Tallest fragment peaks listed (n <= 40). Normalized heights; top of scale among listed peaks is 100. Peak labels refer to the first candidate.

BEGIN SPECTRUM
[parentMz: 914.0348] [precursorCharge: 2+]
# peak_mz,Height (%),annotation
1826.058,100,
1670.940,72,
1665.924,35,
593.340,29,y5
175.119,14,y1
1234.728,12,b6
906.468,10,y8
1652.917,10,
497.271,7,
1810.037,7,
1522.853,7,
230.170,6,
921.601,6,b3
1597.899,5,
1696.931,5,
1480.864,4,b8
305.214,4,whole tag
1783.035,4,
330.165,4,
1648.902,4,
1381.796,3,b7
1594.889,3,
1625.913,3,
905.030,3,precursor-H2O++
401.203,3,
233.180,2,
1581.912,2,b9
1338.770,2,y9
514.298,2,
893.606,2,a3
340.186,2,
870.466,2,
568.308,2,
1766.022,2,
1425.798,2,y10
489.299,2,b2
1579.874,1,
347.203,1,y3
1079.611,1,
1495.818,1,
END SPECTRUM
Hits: {"(+304.21)-PSK(+304.21)PTDFVTAR": "99%"}
Chemical formula: C70[13C]14H137N17[15N]4O23
Error: +0.2 ppm
Bonds covered: 8 of 10
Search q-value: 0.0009
Protein match: Titin (TTN, A0A9F5I8Y1)
Residues: 18470-18480
Protein's organism: Python bivittatus
Precursor neutral mass: 1826.055 Da

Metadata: The sample analysed here came from Python bivittatus. Proteolysis was carried out with trypsin. Acquired on Q Exactive HF-X. Peaks come from MaxQuant's processed lists, in which most multiply charged fragments are given as 1+.